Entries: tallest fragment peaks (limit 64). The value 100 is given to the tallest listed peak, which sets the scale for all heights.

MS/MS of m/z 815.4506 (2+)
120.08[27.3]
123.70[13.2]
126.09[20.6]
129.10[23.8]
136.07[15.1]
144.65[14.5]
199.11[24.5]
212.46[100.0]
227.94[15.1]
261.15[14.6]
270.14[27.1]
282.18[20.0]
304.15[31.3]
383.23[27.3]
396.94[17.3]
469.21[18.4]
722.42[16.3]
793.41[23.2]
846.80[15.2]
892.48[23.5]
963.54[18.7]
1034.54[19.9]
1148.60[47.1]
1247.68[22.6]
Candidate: TPALVNAAVTYSK[Acetyl]PR, probability 99%
PTMs: acetylation on K13 | Formula: C73H120N20O22 | Calculated monoisotopic mass: 1628.8886 Da | Intensity explained: 49% | Cleavages seen: 8 of 14 | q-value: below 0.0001 | Species: Homo sapiens | Observed mass: 1628.887 Da | Order taken from the database: T1-P2, T10-R15
Annotated peaks: y6 = 793.41; y7 = 892.48; y8 = 963.54; y9 = 1034.54; y10 = 1148.60; y11 = 1247.68; b2 = 199.11; b3 = 270.14; b4 = 383.23; internal-PAL = 282.18; immonium K(ac)-NH3 = 126.09; immonium Y = 136.07

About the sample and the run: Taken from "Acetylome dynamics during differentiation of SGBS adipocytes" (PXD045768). The specimen is from Homo sapiens. Sample details: strain: SGBS; material: differentiating adipocytes (cells); treatment: adipogenic differentiation; extract: acetyl-lysine immunoaffinity enriched peptides. Proteins were subjected to digestion with trypsin. The instrument used was Q Exactive HF.